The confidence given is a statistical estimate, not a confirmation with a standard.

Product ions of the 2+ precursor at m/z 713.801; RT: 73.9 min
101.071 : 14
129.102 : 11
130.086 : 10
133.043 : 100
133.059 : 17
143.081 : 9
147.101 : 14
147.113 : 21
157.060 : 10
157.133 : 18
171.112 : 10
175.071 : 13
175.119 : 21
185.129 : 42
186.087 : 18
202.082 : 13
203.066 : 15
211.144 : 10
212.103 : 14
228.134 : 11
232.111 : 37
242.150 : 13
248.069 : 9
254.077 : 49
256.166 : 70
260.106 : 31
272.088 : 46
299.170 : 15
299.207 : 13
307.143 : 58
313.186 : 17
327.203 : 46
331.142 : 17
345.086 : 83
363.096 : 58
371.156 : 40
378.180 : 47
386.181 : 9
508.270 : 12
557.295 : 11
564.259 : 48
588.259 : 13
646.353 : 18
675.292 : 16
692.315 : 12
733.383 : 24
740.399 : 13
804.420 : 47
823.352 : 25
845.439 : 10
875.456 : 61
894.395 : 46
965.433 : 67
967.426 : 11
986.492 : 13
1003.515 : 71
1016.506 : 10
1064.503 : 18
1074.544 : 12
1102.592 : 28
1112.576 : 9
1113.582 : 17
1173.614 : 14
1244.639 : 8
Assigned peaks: imm. Q 101.071 | y1-18 129.102 | y1-17 130.086 | imm. C(cam) 133.043 | y1 147.113 | a2 175.071 | b2 203.066 | VAA internal 242.150 | y2 307.143 | C[Carbamidomethyl]VA internal 331.142 | b3-18 345.086 | b3 363.096 | y3 378.180 | QWA internal 386.181 | y4 564.259 | y5-17 675.292 | y5 692.315 | y6 823.352 | y7 894.395 | y8 965.433 | y9 1064.503
Rank 1: DSC[Carbamidomethyl]VAAMQWAC[Carbamidomethyl]K, firm, 99%
Modifications: carbamidomethylation on C3 and carbamidomethylation on C11 | Elemental formula: C58H91N17O19S3 | Monoisotopic mass: 1425.5839 Da | Intensity explained: 42% | Cleavages seen: 10 of 11 | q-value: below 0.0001 | Taxon: Chlamydomonas reinhardtii | Observed mass: 1425.587 Da | Order not fixed by the main ion series: D1-S2

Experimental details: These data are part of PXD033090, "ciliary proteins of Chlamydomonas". Species sampled: Chlamydomonas reinhardtii. Recorded for this sample: strain: 21gr (CC-1690, mt+); genotype: wild type; material: cilia. Digested with trypsin. Instrument: Q Exactive HF (fragmentation by HCD).